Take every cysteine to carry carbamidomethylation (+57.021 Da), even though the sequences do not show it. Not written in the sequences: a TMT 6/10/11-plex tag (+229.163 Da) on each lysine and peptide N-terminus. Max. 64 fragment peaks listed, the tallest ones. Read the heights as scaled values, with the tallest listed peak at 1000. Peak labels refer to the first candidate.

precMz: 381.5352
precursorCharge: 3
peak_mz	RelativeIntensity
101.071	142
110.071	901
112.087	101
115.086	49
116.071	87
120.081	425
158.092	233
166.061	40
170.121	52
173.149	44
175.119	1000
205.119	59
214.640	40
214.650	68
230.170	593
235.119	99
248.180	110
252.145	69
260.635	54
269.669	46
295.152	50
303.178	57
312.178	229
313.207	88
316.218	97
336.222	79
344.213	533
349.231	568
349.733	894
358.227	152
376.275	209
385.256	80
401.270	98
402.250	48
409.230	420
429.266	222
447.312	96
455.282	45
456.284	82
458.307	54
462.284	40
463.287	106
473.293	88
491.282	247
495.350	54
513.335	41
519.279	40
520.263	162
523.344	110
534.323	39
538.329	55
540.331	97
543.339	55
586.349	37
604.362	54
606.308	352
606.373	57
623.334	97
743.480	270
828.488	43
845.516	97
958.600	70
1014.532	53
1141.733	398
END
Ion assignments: Q immonium (101.071); H immonium (110.071); R-NH3 immonium (112.087); F immonium (120.081); y1-NH3 (158.092); y1 (175.119); y3^2+ (205.119); tag ion (230.170); PH internal (235.119); y4-NH3^2+ (260.635); y2-NH3 (295.152); y2 (312.178); a1 (316.218); b1 (344.213); y3 (409.230); a2 (463.287); b2 (491.282); y4-H2O (519.279); y4-NH3 (520.263); b3 (606.308)
Proposed sequence: NFDQPHR [high]
Modified residues: only the fixed ones | Chemical formula: C47[13C]4H76N15[15N]O14 | Calculated mass: 1141.5831 Da | Bonds covered: 6 of 6 | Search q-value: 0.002 | From protein: Endoribonuclease Dicer (DICER1, Q9UPY3) | Measured neutral mass: 1141.584 Da

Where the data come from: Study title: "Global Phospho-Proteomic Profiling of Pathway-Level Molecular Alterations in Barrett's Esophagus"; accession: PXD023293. The sample comes from Homo sapiens. Conditions of this sample: material: esophageal biopsy; multiplexed: Barrett's esophagus, paired adjacent normal and non-Barrett's control biopsies. Proteolysis: trypsin. Source instrument: Q Exactive HF-X. Fragment m/z values are singly charged equivalents where a charge could be assigned, and as recorded otherwise.